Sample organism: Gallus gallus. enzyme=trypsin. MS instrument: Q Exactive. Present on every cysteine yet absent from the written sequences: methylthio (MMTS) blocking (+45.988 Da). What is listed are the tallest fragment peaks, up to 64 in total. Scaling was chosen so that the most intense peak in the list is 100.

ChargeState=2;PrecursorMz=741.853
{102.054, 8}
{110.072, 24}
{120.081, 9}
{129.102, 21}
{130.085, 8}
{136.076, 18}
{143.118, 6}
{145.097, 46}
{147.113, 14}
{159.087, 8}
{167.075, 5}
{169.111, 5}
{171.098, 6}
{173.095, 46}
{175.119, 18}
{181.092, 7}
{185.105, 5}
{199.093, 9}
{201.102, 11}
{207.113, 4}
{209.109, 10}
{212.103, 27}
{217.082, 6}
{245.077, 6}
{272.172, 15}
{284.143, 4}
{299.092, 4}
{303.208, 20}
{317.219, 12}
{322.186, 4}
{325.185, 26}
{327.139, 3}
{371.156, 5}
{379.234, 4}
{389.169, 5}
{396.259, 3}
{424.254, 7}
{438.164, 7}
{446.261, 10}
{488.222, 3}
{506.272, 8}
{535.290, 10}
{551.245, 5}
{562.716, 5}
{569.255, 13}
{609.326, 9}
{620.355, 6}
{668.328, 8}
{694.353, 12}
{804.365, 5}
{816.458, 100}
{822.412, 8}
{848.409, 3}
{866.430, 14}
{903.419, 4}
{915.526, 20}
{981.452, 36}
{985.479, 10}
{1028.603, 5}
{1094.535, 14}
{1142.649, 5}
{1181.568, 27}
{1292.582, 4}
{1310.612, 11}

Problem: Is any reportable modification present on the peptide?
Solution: No.

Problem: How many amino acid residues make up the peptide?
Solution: It contains 13 residues.

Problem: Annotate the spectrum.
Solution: 147.113 = y1, 317.219 = y3, 446.261 = y4, 609.326 = y5, 866.430 = y7, 981.452 = y8, 1094.535 = y9, 1181.568 = y10, 1310.612 = y11, 173.095 = b2, 389.169 = b4, 129.102 = y1-H2O, 130.085 = y1-NH3, 848.409 = y7-H2O, 371.156 = b4-H2O, 145.097 = a2, 102.054 = Imm-E, 136.076 = Imm-Y

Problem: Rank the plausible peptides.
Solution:
  TAESLDEQYEGLK [very high, 99%]
Probable second peptide in the scan: EDPNLVPSITDKR (2+), giving 175.119 = y1, 245.077 = b2, 569.255 = b5, 668.328 = b6, 816.458 = y7, 915.526 = y8, 1142.649 = y10